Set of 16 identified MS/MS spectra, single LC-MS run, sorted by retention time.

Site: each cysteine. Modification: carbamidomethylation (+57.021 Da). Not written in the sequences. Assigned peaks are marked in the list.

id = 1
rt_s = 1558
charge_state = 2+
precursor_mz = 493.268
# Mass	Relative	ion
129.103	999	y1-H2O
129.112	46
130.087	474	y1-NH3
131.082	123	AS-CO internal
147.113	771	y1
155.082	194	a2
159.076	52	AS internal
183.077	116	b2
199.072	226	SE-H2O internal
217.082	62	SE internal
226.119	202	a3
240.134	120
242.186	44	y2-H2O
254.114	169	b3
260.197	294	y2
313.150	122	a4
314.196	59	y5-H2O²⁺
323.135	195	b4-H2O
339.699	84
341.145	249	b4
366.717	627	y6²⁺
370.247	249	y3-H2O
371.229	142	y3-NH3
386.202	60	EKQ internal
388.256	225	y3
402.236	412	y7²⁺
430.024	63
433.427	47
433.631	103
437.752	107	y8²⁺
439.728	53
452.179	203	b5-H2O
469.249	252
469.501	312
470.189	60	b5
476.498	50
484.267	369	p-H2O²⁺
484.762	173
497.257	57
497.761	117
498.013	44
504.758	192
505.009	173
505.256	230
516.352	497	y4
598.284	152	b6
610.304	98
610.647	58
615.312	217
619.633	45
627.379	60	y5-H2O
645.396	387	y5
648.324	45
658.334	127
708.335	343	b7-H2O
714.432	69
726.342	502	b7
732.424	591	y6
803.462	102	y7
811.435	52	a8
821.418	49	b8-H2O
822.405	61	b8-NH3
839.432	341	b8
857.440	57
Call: [Gln->pyro-Glu]-QAASEKQLK - 0.99
Theoretical neutral mass: 984.5240 Da
Share of listed intensity explained: 78%
From protein: Guanine nucleotide exchange factor for Rab-3A (RAB3IL1, Q8TBN0)
Organism: Homo sapiens

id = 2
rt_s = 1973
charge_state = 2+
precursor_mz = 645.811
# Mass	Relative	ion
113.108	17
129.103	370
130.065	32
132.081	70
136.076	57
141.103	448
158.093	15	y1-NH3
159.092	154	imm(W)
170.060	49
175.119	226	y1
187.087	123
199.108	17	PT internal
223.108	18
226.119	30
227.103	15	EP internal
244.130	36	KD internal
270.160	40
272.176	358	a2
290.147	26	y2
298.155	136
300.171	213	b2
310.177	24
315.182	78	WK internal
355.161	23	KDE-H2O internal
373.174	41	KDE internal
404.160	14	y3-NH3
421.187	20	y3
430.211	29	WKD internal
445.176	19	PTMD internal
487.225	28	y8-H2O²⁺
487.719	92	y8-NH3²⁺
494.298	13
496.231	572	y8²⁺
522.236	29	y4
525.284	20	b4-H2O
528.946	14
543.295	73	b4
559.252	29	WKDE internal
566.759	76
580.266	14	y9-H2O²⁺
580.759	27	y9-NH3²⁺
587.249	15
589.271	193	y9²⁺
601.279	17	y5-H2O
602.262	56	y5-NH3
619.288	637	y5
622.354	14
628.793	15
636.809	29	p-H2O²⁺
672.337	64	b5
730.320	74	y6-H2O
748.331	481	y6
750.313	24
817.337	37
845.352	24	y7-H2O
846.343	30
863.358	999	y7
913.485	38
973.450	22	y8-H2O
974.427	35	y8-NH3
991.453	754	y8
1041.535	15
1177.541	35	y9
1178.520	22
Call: LWKDEPTMDR - 0.99
Theoretical neutral mass: 1289.6074 Da
Share of listed intensity explained: 76%
From protein: Rab-3A-interacting protein (RAB3IP, Q96QF0)
Organism: Homo sapiens

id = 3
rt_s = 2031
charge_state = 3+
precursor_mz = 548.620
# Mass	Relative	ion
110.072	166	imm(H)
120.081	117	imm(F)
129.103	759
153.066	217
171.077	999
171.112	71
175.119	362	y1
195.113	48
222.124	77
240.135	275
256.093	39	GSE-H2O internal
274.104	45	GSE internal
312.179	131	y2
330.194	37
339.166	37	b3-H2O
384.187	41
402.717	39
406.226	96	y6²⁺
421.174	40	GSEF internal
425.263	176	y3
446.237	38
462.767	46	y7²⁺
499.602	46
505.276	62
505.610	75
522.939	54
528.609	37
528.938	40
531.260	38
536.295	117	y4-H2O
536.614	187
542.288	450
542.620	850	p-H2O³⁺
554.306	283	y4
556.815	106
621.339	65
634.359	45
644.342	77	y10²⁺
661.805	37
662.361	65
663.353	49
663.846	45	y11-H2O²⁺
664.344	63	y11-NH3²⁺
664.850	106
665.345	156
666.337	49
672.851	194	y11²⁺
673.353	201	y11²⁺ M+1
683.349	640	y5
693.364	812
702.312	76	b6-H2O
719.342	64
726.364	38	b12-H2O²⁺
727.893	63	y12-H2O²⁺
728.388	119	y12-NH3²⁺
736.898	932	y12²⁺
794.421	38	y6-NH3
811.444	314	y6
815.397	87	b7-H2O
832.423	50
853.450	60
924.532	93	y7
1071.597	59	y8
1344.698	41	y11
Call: [Acetyl]-EKGSEFLKEELHR - 0.99
Theoretical neutral mass: 1642.8315 Da
Share of listed intensity explained: 52%
From protein: Guanine nucleotide exchange factor for Rab-3A (RAB3IL1, Q8TBN0)
Organism: Homo sapiens

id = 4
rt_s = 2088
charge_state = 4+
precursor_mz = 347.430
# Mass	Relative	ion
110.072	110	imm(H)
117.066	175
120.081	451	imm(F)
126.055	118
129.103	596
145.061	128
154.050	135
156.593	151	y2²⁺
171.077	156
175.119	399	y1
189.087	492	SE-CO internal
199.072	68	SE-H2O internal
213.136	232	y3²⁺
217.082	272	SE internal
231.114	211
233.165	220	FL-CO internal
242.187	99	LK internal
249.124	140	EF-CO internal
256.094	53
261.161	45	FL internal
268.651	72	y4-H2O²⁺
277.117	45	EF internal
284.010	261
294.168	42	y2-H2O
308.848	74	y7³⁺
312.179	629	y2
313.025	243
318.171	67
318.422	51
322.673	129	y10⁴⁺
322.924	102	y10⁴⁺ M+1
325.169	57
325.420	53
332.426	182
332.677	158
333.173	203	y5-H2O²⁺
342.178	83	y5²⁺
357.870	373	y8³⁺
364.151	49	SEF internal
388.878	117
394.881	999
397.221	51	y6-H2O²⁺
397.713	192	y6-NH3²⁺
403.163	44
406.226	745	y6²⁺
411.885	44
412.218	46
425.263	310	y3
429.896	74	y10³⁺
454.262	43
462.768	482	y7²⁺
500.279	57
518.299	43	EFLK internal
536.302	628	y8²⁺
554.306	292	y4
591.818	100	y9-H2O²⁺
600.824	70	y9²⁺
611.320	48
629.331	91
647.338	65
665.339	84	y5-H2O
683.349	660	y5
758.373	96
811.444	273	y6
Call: [Acetyl]-GSEFLKEELHR - 0.99
Theoretical neutral mass: 1385.6939 Da
Share of listed intensity explained: 66%
From protein: Guanine nucleotide exchange factor for Rab-3A (RAB3IL1, Q8TBN0)
Organism: Homo sapiens

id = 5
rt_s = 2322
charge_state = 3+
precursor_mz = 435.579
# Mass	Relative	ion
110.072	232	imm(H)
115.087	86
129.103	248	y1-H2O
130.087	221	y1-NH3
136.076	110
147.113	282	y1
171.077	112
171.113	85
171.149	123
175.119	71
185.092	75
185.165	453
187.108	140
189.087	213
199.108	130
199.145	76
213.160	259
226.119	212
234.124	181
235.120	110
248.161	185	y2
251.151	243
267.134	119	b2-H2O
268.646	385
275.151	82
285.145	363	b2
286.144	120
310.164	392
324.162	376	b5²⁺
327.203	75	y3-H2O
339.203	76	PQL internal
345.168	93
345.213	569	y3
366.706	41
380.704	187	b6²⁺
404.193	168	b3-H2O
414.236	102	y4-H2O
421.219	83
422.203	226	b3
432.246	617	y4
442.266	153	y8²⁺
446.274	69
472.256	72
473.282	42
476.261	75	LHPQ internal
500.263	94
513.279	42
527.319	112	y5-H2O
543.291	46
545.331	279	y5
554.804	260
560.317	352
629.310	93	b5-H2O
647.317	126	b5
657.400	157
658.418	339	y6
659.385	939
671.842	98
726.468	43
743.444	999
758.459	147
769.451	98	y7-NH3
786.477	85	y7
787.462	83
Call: [Acetyl]-ELHPQLLSPTK - 0.99
Theoretical neutral mass: 1303.7136 Da
Share of listed intensity explained: 42%
From protein: Guanine nucleotide exchange factor for Rab-3A (RAB3IL1, Q8TBN0)
Organism: Homo sapiens

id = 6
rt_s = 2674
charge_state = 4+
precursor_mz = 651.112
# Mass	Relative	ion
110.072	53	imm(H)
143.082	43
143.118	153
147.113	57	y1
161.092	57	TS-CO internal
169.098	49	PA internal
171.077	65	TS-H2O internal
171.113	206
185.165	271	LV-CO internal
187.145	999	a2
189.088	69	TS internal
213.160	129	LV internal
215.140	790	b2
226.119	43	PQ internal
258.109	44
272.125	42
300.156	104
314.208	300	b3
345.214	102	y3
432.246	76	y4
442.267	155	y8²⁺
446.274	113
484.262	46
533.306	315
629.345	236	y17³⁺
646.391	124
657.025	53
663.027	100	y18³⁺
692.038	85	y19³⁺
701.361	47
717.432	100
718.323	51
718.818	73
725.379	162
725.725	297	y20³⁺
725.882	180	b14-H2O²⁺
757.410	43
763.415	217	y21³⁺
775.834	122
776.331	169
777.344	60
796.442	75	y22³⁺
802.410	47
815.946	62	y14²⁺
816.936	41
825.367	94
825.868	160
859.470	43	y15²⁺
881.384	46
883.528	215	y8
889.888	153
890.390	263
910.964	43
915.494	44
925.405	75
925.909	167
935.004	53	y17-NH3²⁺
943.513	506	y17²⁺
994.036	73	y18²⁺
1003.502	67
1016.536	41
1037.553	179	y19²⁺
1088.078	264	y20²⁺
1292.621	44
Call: TLVITSTPASPN[Deamidated]RELHPQLLSPTK - 0.99
Theoretical neutral mass: 2600.4174 Da
Share of listed intensity explained: 63%
From protein: Guanine nucleotide exchange factor for Rab-3A (RAB3IL1, Q8TBN0)
Organism: Homo sapiens

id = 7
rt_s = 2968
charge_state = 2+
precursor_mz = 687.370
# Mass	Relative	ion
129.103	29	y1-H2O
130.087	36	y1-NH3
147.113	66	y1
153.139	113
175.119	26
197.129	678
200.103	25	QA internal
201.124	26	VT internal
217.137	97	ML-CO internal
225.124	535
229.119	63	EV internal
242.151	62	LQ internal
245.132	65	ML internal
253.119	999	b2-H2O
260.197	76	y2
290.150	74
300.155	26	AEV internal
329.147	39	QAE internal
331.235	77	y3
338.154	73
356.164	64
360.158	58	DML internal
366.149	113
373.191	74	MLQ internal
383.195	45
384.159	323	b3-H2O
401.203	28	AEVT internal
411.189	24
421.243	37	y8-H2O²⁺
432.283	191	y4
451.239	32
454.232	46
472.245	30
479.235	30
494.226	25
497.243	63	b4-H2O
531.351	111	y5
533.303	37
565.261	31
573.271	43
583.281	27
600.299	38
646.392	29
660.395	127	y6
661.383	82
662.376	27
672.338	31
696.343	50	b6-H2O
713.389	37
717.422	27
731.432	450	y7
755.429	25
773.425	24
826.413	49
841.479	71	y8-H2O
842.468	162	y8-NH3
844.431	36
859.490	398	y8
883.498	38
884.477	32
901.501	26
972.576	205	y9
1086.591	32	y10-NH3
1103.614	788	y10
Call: [Acetyl]-IDMLQAEVTALK - 0.99
Theoretical neutral mass: 1372.7272 Da
Share of listed intensity explained: 66%
From protein: Guanine nucleotide exchange factor for Rab-3A (RAB3IL1, Q8TBN0)
Organism: Homo sapiens

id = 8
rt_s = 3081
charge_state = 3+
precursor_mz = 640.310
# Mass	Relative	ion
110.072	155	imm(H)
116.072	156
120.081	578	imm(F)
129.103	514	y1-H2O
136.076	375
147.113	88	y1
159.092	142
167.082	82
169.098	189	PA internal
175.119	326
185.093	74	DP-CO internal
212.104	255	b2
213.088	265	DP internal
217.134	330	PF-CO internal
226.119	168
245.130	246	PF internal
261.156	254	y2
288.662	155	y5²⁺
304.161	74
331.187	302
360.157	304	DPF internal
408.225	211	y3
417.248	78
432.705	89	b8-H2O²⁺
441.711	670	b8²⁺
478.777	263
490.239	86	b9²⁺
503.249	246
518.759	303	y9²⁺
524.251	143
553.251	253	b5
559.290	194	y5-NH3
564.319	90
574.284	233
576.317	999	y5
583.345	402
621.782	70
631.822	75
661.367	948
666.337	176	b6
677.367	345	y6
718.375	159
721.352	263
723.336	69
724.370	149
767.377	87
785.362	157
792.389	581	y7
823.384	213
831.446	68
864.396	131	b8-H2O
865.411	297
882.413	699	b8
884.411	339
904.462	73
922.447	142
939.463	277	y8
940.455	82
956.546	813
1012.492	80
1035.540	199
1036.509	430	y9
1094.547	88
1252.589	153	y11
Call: PNFGHLTDPFDTPAFNK with an M+1 precursor - 0.90
Theoretical neutral mass: 1916.9057 Da
Share of listed intensity explained: 55%
From protein: Nardilysin (NRDC, O43847)
Organism: Homo sapiens

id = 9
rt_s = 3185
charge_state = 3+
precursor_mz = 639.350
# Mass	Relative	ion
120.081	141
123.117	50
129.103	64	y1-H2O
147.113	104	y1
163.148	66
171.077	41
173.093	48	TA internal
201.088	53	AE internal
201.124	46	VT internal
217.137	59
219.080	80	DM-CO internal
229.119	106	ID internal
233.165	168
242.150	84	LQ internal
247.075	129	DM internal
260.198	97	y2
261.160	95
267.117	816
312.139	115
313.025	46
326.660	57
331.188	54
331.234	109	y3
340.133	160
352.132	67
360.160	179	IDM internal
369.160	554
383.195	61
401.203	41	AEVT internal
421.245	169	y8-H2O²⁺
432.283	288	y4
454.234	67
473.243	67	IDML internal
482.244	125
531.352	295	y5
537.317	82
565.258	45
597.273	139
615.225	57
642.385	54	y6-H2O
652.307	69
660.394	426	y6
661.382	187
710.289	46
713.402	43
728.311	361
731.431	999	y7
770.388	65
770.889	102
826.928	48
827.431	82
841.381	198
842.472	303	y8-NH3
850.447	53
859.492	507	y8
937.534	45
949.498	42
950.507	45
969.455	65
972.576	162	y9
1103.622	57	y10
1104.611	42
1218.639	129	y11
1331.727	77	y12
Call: [Carbamyl]-EARGKIDMLQAEVTALK - 0.90; alternatively EARGK[Carbamyl]IDMLQAEVTALK - 0.05
Theoretical neutral mass: 1915.0197 Da
Share of listed intensity explained: 51%
From protein: Guanine nucleotide exchange factor for Rab-3A (RAB3IL1, Q8TBN0)
Organism: Homo sapiens

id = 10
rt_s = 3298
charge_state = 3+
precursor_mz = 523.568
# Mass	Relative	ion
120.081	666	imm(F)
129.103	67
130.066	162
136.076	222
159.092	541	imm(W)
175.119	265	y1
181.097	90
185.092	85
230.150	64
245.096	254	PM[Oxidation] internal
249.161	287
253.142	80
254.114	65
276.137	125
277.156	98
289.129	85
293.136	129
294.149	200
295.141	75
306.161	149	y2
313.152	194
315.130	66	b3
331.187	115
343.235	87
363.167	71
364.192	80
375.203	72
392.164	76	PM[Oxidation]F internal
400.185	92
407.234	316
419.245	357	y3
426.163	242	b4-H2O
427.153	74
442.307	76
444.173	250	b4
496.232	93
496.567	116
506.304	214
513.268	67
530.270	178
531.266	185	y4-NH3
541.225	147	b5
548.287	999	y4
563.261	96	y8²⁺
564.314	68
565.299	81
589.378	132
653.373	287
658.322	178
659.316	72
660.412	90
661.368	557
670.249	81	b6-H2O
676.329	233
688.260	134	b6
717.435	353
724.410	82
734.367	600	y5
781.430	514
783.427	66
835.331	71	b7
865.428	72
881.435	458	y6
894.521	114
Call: QDAEPM[Oxidation]FWEIMR - 0.99
Theoretical neutral mass: 1567.6799 Da
Share of listed intensity explained: 46%
From protein: Guanine nucleotide exchange factor for Rab-3A (RAB3IL1, Q8TBN0)
Organism: Homo sapiens

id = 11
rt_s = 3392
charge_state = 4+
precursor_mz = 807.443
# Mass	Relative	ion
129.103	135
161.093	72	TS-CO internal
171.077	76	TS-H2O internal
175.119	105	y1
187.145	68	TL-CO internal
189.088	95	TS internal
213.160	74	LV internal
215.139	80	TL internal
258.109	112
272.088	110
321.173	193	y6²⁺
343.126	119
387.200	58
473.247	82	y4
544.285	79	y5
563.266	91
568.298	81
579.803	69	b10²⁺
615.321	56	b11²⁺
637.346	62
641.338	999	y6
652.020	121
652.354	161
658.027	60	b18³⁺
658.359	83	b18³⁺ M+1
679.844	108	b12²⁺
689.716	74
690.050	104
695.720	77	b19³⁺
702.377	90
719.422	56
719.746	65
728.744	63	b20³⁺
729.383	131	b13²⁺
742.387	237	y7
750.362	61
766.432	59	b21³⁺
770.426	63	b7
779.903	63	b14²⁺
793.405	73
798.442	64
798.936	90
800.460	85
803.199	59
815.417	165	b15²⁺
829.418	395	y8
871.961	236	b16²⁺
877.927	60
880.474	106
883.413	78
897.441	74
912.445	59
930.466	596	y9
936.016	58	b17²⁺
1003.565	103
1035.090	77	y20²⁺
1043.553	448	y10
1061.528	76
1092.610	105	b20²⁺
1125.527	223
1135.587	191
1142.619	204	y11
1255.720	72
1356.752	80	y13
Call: EARGKIDM[Oxidation]LQAEVTALKTLVITSTPASPNR - 0.99
Theoretical neutral mass: 3225.7391 Da
Share of listed intensity explained: 65%
From protein: Guanine nucleotide exchange factor for Rab-3A (RAB3IL1, Q8TBN0)
Organism: Homo sapiens

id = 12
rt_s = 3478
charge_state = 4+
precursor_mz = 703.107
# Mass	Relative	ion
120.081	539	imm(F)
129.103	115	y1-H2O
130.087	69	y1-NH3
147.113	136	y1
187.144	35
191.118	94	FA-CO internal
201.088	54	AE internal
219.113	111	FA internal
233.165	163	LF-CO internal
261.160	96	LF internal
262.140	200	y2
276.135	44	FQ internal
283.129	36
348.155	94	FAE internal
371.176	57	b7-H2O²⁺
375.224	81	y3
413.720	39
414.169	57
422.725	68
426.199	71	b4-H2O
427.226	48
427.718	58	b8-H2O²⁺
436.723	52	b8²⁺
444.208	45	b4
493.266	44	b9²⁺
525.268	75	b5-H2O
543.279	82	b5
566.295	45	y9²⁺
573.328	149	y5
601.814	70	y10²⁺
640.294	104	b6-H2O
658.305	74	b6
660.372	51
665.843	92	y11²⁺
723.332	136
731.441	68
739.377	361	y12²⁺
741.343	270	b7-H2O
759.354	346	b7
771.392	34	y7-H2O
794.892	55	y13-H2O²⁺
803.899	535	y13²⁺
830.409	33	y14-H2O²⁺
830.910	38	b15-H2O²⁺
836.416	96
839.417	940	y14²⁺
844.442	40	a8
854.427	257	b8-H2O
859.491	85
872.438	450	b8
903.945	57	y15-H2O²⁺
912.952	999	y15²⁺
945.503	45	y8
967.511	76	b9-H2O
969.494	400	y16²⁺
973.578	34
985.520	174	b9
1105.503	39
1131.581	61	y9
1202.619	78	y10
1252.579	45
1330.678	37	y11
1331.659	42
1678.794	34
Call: EGKEVDTILFAEFQAWRESPTLDK - 0.99
Theoretical neutral mass: 2808.3970 Da
Share of listed intensity explained: 90%
From protein: Guanine nucleotide exchange factor for Rab-3A (RAB3IL1, Q8TBN0)
Organism: Homo sapiens

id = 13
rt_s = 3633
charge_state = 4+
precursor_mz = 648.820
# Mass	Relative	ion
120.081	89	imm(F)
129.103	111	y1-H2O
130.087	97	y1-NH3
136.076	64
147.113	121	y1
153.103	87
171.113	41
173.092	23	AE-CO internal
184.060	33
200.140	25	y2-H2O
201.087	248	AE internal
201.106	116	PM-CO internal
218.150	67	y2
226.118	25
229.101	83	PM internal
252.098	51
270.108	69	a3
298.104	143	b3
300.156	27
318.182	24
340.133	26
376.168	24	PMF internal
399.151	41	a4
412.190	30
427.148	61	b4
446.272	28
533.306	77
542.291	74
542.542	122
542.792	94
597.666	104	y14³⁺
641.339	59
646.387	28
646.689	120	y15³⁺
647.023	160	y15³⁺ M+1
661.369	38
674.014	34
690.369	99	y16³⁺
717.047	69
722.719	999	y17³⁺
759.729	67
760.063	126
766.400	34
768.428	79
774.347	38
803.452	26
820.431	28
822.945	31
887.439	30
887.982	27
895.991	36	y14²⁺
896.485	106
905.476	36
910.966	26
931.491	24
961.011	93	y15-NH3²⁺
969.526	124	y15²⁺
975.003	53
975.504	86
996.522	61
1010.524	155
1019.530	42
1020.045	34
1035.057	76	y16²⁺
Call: [Gln->pyro-Glu]-QDAEPMFWEIMRLRKEMSLAK - 0.90
Theoretical neutral mass: 2591.2699 Da
Share of listed intensity explained: 59%
From protein: Guanine nucleotide exchange factor for Rab-3A (RAB3IL1, Q8TBN0)
Organism: Homo sapiens

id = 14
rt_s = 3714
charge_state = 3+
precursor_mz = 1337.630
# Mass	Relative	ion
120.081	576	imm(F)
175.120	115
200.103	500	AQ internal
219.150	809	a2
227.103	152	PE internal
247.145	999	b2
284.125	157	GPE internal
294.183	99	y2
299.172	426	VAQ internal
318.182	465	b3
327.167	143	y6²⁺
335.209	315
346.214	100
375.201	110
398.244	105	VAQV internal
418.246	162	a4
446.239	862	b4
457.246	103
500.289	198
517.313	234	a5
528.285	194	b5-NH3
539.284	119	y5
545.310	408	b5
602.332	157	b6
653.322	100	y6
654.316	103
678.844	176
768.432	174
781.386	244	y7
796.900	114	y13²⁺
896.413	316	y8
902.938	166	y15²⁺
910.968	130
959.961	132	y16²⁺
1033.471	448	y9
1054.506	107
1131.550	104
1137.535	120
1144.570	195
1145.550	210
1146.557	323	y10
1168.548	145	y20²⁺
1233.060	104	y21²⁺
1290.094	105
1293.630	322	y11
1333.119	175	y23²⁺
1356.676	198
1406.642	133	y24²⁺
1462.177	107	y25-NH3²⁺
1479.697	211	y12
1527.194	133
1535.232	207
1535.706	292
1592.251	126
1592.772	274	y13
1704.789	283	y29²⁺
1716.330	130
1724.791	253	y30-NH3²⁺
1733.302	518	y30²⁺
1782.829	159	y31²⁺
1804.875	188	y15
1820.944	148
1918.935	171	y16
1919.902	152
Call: FVAQVGPEIEQFSIENSTDNPDLWFLHDQNSSAFK with an M+1 precursor - 0.90
Theoretical neutral mass: 4008.8806 Da
Share of listed intensity explained: 75%
From protein: SURP and G-patch domain-containing protein 2 (SUGP2, Q8IX01)
Organism: Homo sapiens

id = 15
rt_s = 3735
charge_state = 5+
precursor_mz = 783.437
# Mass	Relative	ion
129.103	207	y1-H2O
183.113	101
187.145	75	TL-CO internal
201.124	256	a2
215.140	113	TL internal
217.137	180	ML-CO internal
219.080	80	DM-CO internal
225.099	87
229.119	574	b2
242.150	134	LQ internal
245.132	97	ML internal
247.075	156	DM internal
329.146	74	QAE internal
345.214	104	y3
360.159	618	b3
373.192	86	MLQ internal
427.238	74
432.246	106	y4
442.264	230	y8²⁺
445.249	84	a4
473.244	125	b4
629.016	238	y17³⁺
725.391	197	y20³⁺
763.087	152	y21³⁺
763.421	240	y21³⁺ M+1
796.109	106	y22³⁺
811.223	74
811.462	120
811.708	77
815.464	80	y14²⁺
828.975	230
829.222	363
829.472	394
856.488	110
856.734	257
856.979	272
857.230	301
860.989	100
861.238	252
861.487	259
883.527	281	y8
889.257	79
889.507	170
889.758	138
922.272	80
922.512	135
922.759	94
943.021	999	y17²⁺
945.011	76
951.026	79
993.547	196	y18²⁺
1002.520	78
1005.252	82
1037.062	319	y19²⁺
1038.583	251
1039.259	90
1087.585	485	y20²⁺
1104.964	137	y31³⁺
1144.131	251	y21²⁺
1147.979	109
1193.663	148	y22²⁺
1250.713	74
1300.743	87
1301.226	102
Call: IDMLQAEVTALKTLVITSTPASPNRELHPQLLSPTK - 0.90
Theoretical neutral mass: 3912.1394 Da
Share of listed intensity explained: 60%
From protein: Guanine nucleotide exchange factor for Rab-3A (RAB3IL1, Q8TBN0)
Organism: Homo sapiens

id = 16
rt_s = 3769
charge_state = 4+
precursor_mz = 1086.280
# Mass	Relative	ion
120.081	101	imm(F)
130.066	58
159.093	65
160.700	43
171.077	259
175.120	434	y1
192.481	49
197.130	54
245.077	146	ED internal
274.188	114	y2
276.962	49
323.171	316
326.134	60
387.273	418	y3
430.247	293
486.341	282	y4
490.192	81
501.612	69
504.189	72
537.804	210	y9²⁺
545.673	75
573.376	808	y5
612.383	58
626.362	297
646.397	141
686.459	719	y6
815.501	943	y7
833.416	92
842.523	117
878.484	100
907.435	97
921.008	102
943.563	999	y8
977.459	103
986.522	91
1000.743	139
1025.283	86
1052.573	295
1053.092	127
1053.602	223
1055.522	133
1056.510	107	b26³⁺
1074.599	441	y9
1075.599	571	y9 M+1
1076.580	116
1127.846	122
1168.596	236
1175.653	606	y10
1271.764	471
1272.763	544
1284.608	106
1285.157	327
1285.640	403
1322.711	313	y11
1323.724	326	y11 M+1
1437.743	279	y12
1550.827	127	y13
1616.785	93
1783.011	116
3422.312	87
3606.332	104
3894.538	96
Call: [Acetyl]-ESPTLDKTCPFLERVYREDVGPCLDFTMQELSVLVR - 0.90
Theoretical neutral mass: 4341.1120 Da
Share of listed intensity explained: 55%
From protein: Guanine nucleotide exchange factor for Rab-3A (RAB3IL1, Q8TBN0)
Organism: Homo sapiens

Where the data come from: Source species: Homo sapiens. The proteins had been digested by trypsin. Method used for fragmentation: HCD.